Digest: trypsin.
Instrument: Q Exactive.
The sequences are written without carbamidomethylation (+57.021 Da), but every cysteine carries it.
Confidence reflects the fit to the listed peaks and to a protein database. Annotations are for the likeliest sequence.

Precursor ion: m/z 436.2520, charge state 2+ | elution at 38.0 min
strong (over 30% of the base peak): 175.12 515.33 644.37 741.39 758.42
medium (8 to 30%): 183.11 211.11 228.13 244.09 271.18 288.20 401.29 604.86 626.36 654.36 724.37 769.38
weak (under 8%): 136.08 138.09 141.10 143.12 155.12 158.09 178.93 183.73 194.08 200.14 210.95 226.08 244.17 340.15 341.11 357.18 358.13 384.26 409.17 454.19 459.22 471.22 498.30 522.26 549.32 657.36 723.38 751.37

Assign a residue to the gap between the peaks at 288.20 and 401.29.
Gap of 113.09 observed, consistent with residue mass 113.08 for leucine or isoleucine (L/I).

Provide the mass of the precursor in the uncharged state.
The value is 870.489 Da, the product of (m/z − 1.00728) and 2.

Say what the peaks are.
758.42: y6+
644.37: y5+
175.12: y1+
515.33: y4+
741.39: y6-NH3+
288.20: y2+
401.29: y3+
228.13: b2+
211.11: b2-NH3+
244.09: NE internal
626.36: y5-H2O+
271.18: y2-NH3+
158.09: y1-NH3+
200.14: a2+
454.19: b4-NH3+
226.08: NE-H2O internal
357.18: b3+
384.26: y3-NH3+
498.30: y4-NH3+
471.22: b4+
340.15: b3-NH3+
358.13: NEN internal

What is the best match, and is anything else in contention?
LNENLLR (confidence 99%)